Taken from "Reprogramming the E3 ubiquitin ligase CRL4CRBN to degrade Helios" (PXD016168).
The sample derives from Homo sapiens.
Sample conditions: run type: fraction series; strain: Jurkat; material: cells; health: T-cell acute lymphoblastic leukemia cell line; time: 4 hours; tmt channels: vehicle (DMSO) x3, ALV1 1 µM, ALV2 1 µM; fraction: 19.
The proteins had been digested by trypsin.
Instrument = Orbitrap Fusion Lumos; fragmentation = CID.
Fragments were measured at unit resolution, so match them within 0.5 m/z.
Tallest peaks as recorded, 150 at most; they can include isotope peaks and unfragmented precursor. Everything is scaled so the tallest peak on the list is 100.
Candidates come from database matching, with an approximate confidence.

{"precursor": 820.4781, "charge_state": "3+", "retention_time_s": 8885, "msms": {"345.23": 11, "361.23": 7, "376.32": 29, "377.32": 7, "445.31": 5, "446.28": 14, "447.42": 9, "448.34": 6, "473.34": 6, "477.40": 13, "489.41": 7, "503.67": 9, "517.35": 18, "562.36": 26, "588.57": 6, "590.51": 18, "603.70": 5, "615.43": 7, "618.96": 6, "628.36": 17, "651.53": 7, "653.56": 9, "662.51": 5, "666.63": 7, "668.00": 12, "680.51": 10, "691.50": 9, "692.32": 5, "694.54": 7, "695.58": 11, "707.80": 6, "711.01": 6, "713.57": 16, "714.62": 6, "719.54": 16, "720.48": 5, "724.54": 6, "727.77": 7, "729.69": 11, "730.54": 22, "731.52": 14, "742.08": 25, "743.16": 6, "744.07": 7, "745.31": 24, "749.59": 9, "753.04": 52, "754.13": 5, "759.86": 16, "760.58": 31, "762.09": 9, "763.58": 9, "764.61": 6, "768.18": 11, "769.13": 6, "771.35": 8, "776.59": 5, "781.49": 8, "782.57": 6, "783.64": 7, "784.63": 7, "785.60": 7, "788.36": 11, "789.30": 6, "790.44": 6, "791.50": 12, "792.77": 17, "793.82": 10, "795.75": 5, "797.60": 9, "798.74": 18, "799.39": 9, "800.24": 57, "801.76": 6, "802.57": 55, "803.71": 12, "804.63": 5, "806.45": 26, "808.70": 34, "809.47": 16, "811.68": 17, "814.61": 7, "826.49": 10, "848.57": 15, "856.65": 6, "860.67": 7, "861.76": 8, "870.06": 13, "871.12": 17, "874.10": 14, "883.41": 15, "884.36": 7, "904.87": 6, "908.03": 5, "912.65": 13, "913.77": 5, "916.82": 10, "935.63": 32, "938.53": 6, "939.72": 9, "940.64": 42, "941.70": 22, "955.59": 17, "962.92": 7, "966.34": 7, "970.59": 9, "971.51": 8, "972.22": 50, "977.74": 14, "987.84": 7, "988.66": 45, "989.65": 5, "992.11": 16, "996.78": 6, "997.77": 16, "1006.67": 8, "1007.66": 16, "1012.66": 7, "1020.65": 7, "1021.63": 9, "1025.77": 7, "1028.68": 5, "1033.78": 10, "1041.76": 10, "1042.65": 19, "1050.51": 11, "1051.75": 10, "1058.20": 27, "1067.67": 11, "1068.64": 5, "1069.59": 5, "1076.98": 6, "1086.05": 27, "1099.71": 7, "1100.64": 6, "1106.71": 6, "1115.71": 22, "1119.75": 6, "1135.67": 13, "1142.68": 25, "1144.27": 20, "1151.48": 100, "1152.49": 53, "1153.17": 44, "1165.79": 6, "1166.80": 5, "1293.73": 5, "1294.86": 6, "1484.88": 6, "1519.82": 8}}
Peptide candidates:
1) (tmt)-DTAPVLEGLK(tmt)EEEITK(tmt): near certain
Elemental formula: C101[13C]12H190N21[15N]3O35; Theoretical neutral mass: 2458.4139 Da; Bonds covered: 14 of 15; From protein: Mitochondrial proton/calcium exchanger protein (LETM1, O95202); Species: Homo sapiens; Order not fixed by the main ion series: P4-V5
Matched peaks: b1 (345.23), y1 (376.32), y1 M+1 (377.32), b2 (446.28), y2 (477.40), b3 (517.35), y3 (590.51), y7++ (668.00), b5 (713.57), b5 M+1 (714.62), y4 (719.54), y4 M+1 (720.48), y8++ (724.54), b10++ (742.08), y9++ (753.04), b11-H2O++ (797.60), b11++ (806.45), b6 (826.49), y5 (848.57), b12++ (871.12), y11++ (874.10), b13++ (935.63), b7 (955.59), y13++ (972.22), y6 (977.74), b14++ (992.11), y14++ (1007.66), b8 (1012.66), b15++ (1042.65), y15++ (1058.20)